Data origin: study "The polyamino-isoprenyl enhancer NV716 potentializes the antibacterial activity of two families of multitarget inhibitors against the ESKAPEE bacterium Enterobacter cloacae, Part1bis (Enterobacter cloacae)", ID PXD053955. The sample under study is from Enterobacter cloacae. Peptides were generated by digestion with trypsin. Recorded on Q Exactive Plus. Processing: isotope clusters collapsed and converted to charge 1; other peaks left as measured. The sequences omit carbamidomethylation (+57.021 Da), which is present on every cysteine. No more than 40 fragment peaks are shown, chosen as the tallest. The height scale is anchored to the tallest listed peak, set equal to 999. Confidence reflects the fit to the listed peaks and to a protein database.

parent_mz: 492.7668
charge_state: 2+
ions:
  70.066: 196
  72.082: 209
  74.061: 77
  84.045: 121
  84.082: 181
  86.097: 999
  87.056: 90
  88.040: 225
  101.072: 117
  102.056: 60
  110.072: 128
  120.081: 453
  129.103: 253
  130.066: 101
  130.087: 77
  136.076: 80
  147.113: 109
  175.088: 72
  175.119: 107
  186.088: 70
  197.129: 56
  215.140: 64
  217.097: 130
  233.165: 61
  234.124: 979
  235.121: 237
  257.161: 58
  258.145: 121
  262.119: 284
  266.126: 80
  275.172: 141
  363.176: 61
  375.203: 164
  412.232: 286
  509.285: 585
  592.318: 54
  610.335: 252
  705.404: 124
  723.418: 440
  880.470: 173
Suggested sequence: NFLTPHQK (0.99)
Calculated monoisotopic mass: 983.5189 Da
Bonds covered: 6 of 7
Observed mass: 983.519 Da
Termini: one end was not made by the enzyme
Order taken from the database: N1-F2
Annotated peaks: imm P (70.07) | imm T (74.06) | imm Q-NH3 (84.05) | imm K-NH3 (84.08) | imm L/I (86.10) | a1 (87.06) | imm Q (101.07) | imm H (110.07) | imm F (120.08) | y1-H2O (129.10) | y1-NH3 (130.09) | y1 (147.11) | int(LT-H2O) (197.13) | int(LT) (215.14) | a2 (234.12) | int(PH) (235.12) | y2-H2O (257.16) | y2-NH3 (258.15) | b2 (262.12) | int(HQ) (266.13) | y2 (275.17) | int(PHQ) (363.18) | b3 (375.20) | y3 (412.23) | y4 (509.29) | y5-H2O (592.32) | y5 (610.34) | y6-H2O (705.40) | y6 (723.42)